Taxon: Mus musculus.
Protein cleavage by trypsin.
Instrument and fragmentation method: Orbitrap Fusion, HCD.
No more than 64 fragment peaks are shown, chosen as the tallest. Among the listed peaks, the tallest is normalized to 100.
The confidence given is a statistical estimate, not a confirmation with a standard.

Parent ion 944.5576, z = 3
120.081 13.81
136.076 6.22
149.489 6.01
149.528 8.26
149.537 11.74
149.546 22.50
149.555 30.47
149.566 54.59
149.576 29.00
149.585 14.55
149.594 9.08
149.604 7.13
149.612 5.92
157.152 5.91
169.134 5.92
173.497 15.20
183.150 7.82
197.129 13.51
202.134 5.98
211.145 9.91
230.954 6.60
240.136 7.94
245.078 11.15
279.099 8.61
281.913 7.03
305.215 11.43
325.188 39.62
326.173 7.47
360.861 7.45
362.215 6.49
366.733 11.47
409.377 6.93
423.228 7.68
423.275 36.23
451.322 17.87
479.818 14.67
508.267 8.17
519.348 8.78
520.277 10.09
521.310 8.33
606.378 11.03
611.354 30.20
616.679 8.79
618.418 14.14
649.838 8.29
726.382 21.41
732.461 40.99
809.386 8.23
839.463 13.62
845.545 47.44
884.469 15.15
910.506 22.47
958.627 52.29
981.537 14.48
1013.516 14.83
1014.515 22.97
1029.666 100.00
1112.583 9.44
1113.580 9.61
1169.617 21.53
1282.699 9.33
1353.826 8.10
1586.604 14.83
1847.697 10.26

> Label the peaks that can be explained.
305.215 → tag ion
325.188 → internal PLN
451.322 → y1
519.348 → b2
521.310 → internal PLNPV
611.354 → y2
618.418 → b3
726.382 → y3
732.461 → b4
839.463 → y4
845.545 → b5
910.506 → y5
958.627 → b6
981.537 → y6
1029.666 → b7
1169.617 → y8
1282.699 → y9

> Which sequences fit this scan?
  (tmtpro)-TLVNLLAPLNPVLSTAALDC(cam)K(tmtpro), 0.99
Likely interfering peptide: (tmtpro)-SLTYDEVISFVPPPLDQEEMES (3+, m/z 943.80): b3 606.378, b5 884.469, b6 1013.516, b7 1112.583